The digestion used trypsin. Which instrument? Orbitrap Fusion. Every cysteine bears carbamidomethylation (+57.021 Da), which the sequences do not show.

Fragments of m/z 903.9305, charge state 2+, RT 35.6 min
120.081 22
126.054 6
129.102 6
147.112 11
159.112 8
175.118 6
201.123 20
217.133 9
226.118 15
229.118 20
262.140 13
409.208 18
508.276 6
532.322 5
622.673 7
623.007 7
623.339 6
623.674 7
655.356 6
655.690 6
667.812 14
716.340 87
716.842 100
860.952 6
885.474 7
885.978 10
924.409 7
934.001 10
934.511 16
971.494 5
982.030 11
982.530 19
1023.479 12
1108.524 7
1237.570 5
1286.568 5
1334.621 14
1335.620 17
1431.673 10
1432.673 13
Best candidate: EVFPPETNQQEVFDK (confident)
Mods: none
Precursor error: -0.4 ppm
Explained intensity: 66%
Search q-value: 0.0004
Neutral mass: 1805.846 Da
Order not fixed by the main ion series: E1-V2, T7-E11
Fragment assignments: 147.112 y1; 262.140 y2; 409.208 y3; 508.276 y4; 1108.524 y9; 1237.570 y10; 1334.621 y11; 667.812 y11++; 1431.673 y12; 716.340 y12++; 229.118 b2; 129.102 y1-H2O; 201.123 a2; 120.081 imm(F); 716.842 y12++ iso1; 1335.620 y11 iso1; 1432.673 y12 iso1